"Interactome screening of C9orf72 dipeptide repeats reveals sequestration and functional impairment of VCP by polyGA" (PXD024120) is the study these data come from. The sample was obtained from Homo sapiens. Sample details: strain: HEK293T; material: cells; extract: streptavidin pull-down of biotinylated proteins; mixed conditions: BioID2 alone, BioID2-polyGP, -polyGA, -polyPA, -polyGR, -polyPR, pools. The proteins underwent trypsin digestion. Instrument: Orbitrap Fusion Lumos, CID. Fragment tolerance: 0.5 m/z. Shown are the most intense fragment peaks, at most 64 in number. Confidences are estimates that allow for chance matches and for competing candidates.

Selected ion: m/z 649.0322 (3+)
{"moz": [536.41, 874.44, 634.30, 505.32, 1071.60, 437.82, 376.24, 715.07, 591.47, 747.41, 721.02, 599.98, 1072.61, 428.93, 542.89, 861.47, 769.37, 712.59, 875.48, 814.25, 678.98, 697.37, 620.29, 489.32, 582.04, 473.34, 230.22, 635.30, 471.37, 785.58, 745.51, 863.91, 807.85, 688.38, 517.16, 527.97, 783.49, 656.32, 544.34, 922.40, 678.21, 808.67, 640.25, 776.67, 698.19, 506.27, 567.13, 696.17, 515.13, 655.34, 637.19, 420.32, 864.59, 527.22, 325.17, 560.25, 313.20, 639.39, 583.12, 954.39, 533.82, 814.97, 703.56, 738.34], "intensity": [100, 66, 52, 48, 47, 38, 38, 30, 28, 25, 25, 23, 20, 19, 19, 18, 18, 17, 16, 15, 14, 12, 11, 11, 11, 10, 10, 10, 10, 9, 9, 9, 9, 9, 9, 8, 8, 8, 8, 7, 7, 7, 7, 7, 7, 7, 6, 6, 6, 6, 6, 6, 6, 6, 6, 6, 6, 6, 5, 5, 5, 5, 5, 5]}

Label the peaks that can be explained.
376.24 → y1
437.82 → b5²⁺
505.32 → y2
506.27 → y2 isotope
517.16 → b4
533.82 → b7-H2O²⁺
536.41 → y7²⁺
542.89 → b7²⁺
582.04 → y10³⁺
599.98 → b8²⁺
620.29 → y11³⁺
634.30 → y3
635.30 → y3 isotope
656.32 → b9²⁺
715.07 → y8²⁺
721.02 → b10²⁺
747.41 → y4
785.58 → b11²⁺
807.85 → y9²⁺
861.47 → y5
874.44 → b5
875.48 → b5 isotope
1071.60 → y7
1072.61 → y7 isotope

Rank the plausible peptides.
SDQWK(tmt)PLNLEEK(tmt) [99%]

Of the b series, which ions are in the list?
b4, b5, b7, b8, b9, b10 and b11.